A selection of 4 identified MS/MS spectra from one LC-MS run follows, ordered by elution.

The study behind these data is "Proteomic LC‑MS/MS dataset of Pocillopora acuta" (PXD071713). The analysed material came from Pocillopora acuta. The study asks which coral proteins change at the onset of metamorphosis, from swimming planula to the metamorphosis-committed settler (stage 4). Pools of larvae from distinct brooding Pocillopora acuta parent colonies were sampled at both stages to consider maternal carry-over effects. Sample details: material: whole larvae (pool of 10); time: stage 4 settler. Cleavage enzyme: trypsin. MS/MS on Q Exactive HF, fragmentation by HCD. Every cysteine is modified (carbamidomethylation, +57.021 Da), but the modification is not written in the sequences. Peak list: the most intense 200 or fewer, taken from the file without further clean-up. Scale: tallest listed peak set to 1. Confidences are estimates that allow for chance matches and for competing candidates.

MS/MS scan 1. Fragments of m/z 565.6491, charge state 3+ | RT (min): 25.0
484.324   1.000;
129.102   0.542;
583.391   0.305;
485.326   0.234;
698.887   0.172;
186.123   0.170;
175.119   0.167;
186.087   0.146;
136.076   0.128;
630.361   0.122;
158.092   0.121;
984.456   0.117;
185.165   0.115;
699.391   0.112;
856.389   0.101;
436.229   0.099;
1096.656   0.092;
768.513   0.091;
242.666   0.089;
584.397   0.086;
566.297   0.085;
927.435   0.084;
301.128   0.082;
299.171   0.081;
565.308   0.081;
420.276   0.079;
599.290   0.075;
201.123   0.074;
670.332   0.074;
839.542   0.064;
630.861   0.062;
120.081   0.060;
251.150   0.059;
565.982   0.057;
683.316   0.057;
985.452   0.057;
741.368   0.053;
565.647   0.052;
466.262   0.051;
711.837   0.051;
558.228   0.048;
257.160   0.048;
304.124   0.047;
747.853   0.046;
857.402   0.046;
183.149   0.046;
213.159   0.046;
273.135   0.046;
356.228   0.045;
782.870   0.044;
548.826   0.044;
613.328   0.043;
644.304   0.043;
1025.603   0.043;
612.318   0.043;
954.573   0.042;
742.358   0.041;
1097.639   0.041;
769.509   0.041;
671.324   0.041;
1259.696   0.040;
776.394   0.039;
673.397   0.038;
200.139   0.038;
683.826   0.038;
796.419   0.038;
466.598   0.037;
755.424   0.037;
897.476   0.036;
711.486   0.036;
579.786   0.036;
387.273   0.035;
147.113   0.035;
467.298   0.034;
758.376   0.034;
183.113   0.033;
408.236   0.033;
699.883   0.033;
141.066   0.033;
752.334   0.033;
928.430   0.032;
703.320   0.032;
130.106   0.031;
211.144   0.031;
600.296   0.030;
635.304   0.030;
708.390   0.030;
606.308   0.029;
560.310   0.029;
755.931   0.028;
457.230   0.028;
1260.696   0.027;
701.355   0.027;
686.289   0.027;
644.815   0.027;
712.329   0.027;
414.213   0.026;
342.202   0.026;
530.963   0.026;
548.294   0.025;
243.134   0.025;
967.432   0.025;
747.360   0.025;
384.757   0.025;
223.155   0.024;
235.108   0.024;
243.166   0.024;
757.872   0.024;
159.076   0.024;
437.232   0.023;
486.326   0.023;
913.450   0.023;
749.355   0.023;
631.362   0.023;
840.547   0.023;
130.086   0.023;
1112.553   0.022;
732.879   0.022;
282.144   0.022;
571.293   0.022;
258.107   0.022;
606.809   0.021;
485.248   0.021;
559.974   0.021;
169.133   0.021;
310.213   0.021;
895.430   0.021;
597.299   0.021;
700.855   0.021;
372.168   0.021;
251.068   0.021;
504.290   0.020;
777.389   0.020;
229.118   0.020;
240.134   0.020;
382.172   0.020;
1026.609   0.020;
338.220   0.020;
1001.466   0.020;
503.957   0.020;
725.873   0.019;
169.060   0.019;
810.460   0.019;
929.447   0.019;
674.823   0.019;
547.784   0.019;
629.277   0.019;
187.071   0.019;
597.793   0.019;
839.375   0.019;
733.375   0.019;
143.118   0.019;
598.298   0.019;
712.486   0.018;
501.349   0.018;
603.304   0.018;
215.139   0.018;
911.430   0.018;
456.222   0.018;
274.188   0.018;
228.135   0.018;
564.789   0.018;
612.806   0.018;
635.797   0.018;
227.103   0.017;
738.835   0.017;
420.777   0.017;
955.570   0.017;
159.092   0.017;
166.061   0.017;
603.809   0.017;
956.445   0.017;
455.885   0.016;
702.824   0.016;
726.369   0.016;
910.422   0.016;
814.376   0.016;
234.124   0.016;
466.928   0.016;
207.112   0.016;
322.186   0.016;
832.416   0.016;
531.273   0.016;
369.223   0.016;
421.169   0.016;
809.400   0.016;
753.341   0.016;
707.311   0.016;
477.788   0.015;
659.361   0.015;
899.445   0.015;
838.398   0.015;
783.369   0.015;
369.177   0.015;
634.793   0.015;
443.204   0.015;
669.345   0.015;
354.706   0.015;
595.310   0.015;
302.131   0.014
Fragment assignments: 175.119 y1+ +R, 274.188 y2+ +V, 387.273 y3+ +I, 484.324 y4+ +P, 242.666 y4++, 583.391 y5+ +V, 711.486 y6+ +K, 768.513 y7+ +G, 384.757 y7++, 839.542 y8+ +A, 420.276 y8++, 954.573 y9+ +D, 477.788 y9++, 1025.603 y10+ +A, 1096.656 y11+ +A, 548.826 y11++, 1259.696 y12+ +Y, 630.361 y12++, 698.887 y13++ +H, 466.262 y13+++, 755.424 y14++ +L, 503.957 y14+++, 186.087 b2+ +NA, 299.171 b3+ +L, 436.229 b4+ +H, 599.290 b5+ +Y, 670.332 b6+ +A, 741.368 b7+ +A, 856.389 b8+ +D, 927.435 b9+ +A, 984.456 b10+ +G, 1112.553 b11+ +K, 606.308 b12++ +V, 257.160 y2-NH3+, 467.298 y4-NH3+, 169.060 b2-NH3+, 282.144 b3-NH3+, 839.375 b8-NH3+, 967.432 b10-NH3+, 597.299 b12-H2O++, 158.092 a2+, 408.236 a4+, 559.974 p-NH3+++, 565.647 p+++, 159.076 int(AD-CO), 183.149 int(PI-CO), 185.165 int(IV-CO), 186.123 int(GK), 187.071 int(AD), 207.112 int(YA-CO), 211.144 int(PI), 213.159 int(IV), 223.155 int(LH-CO), 235.108 int(YA), 251.150 int(LH), 258.107 int(AAD), 273.135 int(HY-CO), 301.128 int(HY), 310.213 int(VPI), 322.186 int(ALH), 356.228 int(AGKV), 372.168 int(HYA), 414.213 int(LHY), 421.169 int(YAAD), 443.204 int(HYAA), 485.248 int(ALHY), 136.076 immonium Y, 243.166 y4++ 13C, 302.131 int(HY) 13C, 420.777 y8++ 13C, 437.232 b4+ 13C, 466.598 y13+++ 13C, 485.326 y4+ 13C, 486.326 y4+ 13C2, 504.290 y14+++ 13C, 560.310 p-NH3+++ 13C, 565.982 p+++ 13C, 584.397 y5+ 13C, 600.296 b5+ 13C, 606.809 b12++ 13C, 630.861 y12++ 13C, 631.362 y12++ 13C2, 699.391 y13++ 13C, 712.486 y6+ 13C, 755.931 y14++ 13C, 769.509 y7+ 13C, 840.547 y8+ 13C, 928.430 b9+ 13C, 955.570 y9+ 13C, 985.452 b10+ 13C, 1026.609 y10+ 13C, 1260.696 y12+ 13C
Potential peptides:
#1 NALHYAADAGKVPIVR 99%

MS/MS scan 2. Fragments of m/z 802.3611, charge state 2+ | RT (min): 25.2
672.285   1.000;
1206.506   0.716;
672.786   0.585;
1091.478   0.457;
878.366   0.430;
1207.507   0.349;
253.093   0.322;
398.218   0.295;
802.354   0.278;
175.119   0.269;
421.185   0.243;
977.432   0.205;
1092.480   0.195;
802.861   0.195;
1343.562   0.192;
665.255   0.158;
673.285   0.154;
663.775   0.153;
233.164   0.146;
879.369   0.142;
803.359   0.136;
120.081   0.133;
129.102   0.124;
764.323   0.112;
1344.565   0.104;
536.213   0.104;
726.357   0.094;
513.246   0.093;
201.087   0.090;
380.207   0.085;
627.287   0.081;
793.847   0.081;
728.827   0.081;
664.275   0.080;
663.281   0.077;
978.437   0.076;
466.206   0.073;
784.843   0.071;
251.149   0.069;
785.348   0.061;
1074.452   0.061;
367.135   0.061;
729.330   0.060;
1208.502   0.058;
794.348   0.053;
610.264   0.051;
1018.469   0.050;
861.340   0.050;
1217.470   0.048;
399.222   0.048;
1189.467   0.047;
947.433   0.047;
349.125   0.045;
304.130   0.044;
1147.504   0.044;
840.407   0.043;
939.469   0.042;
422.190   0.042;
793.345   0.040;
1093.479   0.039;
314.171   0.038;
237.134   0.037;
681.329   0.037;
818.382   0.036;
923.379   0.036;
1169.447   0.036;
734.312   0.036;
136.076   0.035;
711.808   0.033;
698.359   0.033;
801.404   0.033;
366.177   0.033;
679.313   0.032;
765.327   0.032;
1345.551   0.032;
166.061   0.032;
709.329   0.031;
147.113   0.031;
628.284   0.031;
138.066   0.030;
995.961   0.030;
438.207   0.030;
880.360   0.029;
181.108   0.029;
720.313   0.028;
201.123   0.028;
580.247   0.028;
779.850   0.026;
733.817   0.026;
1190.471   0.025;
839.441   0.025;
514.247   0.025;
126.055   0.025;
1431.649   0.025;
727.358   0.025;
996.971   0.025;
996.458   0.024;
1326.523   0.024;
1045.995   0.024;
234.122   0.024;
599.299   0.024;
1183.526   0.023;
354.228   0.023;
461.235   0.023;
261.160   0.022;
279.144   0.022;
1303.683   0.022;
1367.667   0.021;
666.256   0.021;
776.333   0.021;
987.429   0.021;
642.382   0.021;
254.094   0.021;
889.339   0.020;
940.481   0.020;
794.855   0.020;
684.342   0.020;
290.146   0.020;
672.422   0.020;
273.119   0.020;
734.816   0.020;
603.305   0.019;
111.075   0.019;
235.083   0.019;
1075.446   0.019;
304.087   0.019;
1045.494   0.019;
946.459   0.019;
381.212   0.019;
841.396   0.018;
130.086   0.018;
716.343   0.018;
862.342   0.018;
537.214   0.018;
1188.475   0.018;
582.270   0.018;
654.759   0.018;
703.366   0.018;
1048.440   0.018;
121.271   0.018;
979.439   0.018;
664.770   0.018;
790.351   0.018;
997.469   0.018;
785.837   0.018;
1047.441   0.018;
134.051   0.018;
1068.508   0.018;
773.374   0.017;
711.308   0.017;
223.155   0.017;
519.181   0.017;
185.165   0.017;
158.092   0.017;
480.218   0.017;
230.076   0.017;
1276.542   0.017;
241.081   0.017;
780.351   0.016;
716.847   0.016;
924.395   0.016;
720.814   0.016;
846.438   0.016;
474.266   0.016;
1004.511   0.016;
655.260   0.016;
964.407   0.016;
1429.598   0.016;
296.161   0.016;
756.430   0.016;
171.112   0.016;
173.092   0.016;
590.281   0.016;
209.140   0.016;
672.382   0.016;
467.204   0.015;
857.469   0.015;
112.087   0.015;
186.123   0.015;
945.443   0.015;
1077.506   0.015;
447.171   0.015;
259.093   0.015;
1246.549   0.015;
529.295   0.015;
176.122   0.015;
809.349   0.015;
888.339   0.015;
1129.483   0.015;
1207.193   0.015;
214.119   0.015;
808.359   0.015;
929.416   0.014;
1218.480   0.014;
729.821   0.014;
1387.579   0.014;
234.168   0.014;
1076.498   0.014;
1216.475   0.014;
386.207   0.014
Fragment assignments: 175.119 y1+ +R, 290.146 y2+ +D, 421.185 y3+ +M, 536.213 y4+ +D, 665.255 y5+ +E, 764.323 y6+ +V, 878.366 y7+ +N, 977.432 y8+ +V, 1091.478 y9+ +N, 1206.506 y10+ +D, 1343.562 y11+ +H, 672.285 y11++, 728.827 y12++ +L, 261.160 b2+ +FL, 398.218 b3+ +H, 513.246 b4+ +D, 627.287 b5+ +N, 726.357 b6+ +V, 840.407 b7+ +N, 939.469 b8+ +V, 1068.508 b9+ +E, 1429.598 b12+ +DMD, 158.092 y1-NH3+, 273.119 y2-NH3+, 519.181 y4-NH3+, 861.340 y7-NH3+, 480.218 y8-H2O++, 1074.452 y9-NH3+, 663.281 y11-H2O++, 663.775 y11-NH3++, 720.313 y12-NH3++, 380.207 b3-H2O+, 610.264 b5-NH3+, 709.329 b6-NH3+, 461.235 b8-H2O++, 233.164 a2+, 698.359 a6+, 793.847 p-NH3++, 186.123 int(NV-CO), 214.119 int(NV), 223.155 int(LH-CO), 230.076 int(DN), 251.149 int(LH), 253.093 int(HD), 366.177 int(LHD), 367.135 int(HDN), 466.206 int(HDNV), 112.087 immonium R-NH3, 120.081 immonium F, 176.122 y1+ 13C, 234.168 a2+ 13C, 254.094 int(HD) 13C, 381.212 b3-H2O+ 13C, 399.222 b3+ 13C, 422.190 y3+ 13C, 514.247 b4+ 13C, 537.214 y4+ 13C, 628.284 b5+ 13C, 664.275 y11-NH3++ 13C, 666.256 y5+ 13C, 672.786 y11++ 13C, 673.285 y11++ 13C2, 720.814 y12-NH3++ 13C, 727.358 b6+ 13C, 729.330 y12++ 13C, 765.327 y6+ 13C, 794.348 p-NH3++ 13C, 794.855 p-NH3++ 13C2, 862.342 y7-NH3+ 13C, 879.369 y7+ 13C, 978.437 y8+ 13C, 979.439 y8+ 13C2, 1075.446 y9-NH3+ 13C, 1092.480 y9+ 13C, 1093.479 y9+ 13C2, 1207.507 y10+ 13C, 1208.502 y10+ 13C2, 1344.565 y11+ 13C
Potential peptides:
#1 FLHDNVNVEDMDR 99%

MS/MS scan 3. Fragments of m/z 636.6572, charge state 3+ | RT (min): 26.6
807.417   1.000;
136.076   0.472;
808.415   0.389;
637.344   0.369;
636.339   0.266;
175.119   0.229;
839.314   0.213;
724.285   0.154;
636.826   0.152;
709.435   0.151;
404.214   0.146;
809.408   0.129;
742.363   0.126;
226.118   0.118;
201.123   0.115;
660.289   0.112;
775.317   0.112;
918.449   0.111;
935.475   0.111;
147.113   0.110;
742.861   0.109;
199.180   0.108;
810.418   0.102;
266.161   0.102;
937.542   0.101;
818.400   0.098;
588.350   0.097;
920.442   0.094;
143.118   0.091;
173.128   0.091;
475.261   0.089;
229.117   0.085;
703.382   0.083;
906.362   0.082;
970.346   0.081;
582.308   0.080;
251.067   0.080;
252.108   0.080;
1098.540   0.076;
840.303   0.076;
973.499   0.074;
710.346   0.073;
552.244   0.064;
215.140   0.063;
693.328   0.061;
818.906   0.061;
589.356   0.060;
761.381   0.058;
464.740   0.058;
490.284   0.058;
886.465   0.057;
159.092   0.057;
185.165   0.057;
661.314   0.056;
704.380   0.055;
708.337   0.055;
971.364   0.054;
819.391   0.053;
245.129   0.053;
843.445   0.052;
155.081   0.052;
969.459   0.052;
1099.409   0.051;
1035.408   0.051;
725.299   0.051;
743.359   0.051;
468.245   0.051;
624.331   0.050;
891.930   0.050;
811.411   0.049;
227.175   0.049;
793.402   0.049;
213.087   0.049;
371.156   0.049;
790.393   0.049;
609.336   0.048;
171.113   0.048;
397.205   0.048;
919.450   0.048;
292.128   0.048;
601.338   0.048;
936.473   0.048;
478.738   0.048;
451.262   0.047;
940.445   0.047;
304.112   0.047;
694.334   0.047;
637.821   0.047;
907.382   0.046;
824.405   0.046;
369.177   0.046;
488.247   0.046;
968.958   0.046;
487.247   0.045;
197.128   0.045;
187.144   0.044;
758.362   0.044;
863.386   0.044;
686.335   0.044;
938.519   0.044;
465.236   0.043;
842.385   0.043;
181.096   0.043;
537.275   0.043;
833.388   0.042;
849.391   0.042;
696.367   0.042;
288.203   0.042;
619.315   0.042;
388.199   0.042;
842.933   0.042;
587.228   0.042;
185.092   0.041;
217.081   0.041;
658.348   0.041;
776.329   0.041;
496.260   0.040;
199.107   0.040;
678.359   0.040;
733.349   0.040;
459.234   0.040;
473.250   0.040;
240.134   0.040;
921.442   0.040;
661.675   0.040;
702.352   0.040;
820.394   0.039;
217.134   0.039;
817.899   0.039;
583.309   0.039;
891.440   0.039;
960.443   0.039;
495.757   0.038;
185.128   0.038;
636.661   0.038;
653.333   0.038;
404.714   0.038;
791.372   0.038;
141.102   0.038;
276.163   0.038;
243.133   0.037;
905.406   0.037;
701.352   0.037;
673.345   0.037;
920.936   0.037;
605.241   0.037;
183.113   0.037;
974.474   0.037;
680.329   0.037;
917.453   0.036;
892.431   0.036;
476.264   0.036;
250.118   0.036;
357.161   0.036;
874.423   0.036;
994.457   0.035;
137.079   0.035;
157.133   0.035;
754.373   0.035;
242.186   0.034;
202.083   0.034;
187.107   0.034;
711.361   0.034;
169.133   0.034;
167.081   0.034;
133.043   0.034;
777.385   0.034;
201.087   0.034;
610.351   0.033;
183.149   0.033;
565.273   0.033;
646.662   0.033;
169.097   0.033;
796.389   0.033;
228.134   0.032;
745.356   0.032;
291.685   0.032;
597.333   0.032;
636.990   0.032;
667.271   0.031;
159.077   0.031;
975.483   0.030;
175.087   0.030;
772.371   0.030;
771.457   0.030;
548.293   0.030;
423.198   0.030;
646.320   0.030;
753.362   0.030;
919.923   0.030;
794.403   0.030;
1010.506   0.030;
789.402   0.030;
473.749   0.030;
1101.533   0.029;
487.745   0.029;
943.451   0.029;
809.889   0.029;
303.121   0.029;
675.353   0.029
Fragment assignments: 175.119 y1+ +R, 288.203 y2+ +I, 451.262 y3+ +Y, 582.308 y4+ +M, 807.417 y6+ +PQ, 404.214 y6++, 935.475 y7+ +Q, 468.245 y7++, 1098.540 y8+ +Y, 266.161 b2+ +HK, 973.499 b8+, 487.247 b8++, 565.273 y4-NH3+, 790.393 y6-NH3+, 918.449 y7-NH3+, 793.402 b7-NH3+, 397.205 b7-NH3++, 478.738 b8-NH3++, 636.661 p+++, 357.161 int(PQM), 708.337 int(PFVSNY), 136.076 immonium Y, 137.079 immonium Y 13C, 404.714 y6++ 13C, 487.745 b8++ 13C, 583.309 y4+ 13C, 636.990 p+++ 13C, 794.403 b7-NH3+ 13C, 808.415 y6+ 13C, 919.450 y7-NH3+ 13C, 936.473 y7+ 13C
Potential peptides:
#1 HKPFVSNYQPQMYIR 99%
Another precursor seems to contribute: IKVDGPVVEMDGDEM[Oxidation]TR (3+), giving 242.186 b2+, 423.198 y3+, 552.244 y4+, 667.271 y5+, 839.314 y7+, 1099.409 y9+

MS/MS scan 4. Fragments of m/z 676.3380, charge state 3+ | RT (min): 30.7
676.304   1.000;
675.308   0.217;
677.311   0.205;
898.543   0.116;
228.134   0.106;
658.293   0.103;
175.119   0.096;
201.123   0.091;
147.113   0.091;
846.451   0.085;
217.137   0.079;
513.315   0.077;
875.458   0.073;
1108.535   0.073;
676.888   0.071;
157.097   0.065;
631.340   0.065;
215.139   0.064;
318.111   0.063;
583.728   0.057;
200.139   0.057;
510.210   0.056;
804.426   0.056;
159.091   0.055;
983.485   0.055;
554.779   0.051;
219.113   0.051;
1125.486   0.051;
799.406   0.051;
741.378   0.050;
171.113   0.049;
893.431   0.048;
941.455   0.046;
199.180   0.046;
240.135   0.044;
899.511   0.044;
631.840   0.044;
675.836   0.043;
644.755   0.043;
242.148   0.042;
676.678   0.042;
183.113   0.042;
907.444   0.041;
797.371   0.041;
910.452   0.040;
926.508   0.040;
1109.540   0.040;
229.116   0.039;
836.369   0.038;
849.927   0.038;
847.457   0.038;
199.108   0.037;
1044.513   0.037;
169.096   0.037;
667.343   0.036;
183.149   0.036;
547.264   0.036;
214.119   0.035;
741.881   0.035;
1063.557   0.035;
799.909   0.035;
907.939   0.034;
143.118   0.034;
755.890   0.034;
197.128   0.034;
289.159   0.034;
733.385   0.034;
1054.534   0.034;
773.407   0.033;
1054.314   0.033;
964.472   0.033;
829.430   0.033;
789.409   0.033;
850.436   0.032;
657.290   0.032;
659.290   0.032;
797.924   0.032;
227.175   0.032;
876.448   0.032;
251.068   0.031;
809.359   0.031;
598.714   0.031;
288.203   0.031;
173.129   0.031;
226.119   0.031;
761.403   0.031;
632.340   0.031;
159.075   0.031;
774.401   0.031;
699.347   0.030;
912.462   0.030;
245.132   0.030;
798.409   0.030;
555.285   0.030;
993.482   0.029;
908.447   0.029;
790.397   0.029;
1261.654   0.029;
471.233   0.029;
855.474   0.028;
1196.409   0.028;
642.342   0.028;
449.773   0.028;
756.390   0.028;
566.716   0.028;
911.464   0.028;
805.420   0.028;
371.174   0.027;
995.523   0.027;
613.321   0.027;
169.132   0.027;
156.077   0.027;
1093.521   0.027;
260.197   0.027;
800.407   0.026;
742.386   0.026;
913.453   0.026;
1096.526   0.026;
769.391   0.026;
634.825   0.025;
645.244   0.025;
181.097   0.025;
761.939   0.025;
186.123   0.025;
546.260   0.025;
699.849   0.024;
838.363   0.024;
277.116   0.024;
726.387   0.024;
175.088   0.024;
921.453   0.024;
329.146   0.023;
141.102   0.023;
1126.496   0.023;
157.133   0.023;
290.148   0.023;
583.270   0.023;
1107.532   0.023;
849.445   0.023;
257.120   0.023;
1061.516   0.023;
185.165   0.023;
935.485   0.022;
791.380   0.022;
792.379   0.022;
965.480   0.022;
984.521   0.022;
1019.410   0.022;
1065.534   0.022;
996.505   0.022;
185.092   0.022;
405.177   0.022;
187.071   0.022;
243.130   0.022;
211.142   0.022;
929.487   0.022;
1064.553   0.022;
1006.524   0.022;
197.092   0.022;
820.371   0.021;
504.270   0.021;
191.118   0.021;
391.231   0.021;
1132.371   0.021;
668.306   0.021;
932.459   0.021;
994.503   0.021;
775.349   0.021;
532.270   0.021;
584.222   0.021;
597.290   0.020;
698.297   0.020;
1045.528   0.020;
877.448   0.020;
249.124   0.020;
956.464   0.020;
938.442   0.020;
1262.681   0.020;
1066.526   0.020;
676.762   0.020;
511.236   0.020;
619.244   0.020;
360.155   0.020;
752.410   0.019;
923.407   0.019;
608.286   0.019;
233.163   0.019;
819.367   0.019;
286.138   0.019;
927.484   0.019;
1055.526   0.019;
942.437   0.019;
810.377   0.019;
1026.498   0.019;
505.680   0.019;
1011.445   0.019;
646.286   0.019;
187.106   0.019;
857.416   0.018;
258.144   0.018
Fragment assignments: 147.113 y1+ +K, 260.197 y2+ +L, 846.451 y8+, 634.825 y12++, 699.347 y13++ +E, 755.890 y14++ +L, 799.406 y15++ +S, 849.927 y16++ +T, 907.444 y17++ +D, 964.472 y18++ +N, 214.119 b2+ +VN, 329.146 b3+ +D, 829.430 y8-NH3+, 790.397 y15-H2O++, 197.092 b2-NH3+, 186.123 a2+, 699.849 y13++ 13C, 756.390 y14++ 13C, 799.909 y15++ 13C, 800.407 y15++ 13C2, 847.457 y8+ 13C, 850.436 y16++ 13C, 907.939 y17++ 13C, 908.447 y17++ 13C2
Potential peptides:
#1 VNDTSLEDVAHEDAVATLK 90%